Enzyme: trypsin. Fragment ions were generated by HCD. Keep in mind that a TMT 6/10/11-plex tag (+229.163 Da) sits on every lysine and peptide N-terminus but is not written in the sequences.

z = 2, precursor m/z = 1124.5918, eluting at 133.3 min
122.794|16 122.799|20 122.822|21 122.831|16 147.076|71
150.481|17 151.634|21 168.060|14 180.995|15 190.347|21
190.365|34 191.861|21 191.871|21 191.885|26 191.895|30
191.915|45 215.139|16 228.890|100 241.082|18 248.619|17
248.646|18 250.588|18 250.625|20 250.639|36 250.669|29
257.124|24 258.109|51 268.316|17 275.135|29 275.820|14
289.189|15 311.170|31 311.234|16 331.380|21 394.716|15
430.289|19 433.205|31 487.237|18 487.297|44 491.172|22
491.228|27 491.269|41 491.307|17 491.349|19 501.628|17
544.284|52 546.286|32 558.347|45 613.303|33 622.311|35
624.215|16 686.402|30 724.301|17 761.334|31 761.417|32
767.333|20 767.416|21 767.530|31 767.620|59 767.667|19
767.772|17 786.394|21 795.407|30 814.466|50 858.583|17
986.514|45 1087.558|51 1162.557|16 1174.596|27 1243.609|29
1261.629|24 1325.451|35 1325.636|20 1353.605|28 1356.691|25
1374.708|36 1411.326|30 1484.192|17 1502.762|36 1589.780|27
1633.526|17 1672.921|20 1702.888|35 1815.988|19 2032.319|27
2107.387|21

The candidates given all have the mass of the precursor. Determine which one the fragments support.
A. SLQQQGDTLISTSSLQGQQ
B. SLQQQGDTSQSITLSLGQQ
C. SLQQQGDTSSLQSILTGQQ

Best fit: C

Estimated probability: 0.99
Assigned peaks:
ion	m/z
y(1) +Q	147.076
y(2) +Q	275.135
y(4) +TG	433.205
y(5) +L	546.286
b(2) +SL	430.289
b(3) +Q	558.347
b(4) +Q	686.402
b(5) +Q	814.466
b(7) +GD	986.514
b(8) +T	1087.558
b(9) +S	1174.596
b(10) +S	1261.629
b(11) +L	1374.708
b(12) +Q	1502.762
b(13) +S	1589.780
b(14) +I	1702.888
b(15) +L	1815.988
y(2)-H2O	257.124
y(2)-NH3	258.109
b(10)-H2O	1243.609
b(11)-H2O	1356.691